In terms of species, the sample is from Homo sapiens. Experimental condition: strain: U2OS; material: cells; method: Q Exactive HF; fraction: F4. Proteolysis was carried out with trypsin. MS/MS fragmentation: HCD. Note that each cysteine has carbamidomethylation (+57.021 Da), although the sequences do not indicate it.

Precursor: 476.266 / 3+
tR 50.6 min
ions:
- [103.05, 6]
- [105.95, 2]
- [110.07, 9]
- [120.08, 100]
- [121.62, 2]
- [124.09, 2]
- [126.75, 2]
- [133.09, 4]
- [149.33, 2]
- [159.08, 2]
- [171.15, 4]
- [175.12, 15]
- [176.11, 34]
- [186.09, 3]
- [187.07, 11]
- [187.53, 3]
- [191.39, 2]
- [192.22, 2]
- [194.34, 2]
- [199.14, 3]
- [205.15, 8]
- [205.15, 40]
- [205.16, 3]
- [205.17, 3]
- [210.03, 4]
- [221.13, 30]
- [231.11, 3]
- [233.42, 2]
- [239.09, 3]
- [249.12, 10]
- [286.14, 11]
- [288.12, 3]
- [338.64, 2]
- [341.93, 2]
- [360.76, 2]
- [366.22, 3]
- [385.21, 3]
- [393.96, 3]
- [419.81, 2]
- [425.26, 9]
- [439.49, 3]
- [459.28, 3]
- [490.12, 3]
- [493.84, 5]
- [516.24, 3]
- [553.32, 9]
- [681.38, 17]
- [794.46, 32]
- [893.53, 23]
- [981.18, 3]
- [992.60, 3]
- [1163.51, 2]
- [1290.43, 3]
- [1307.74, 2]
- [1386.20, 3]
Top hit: FTN(+0.98)AVVLQQHIR, probability 0.99
Elemental formula: C64H103N19O18
Matched intensity: 64%
Residues whose order the peaks leave open: F1-T2, N3-A4, H10-I11
Fragment ions: 110.07: imm(H) | 120.08: imm(F) | 159.08: int(N(+0.98)A-CO) | 171.15: int(VV-CO) | 175.12: y1 | 187.07: int(N(+0.98)A) | 199.14: int(VV) | 221.13: a2 | 231.11: b2-H2O | 249.12: b2 | 286.14: int(N(+0.98)AV) | 288.12: int(TN(+0.98)A) | 385.21: int(N(+0.98)AVV) | 425.26: y3 | 516.24: b5-H2O | 553.32: y4 | 681.38: y5 | 794.46: y6 | 893.53: y7 | 992.60: y8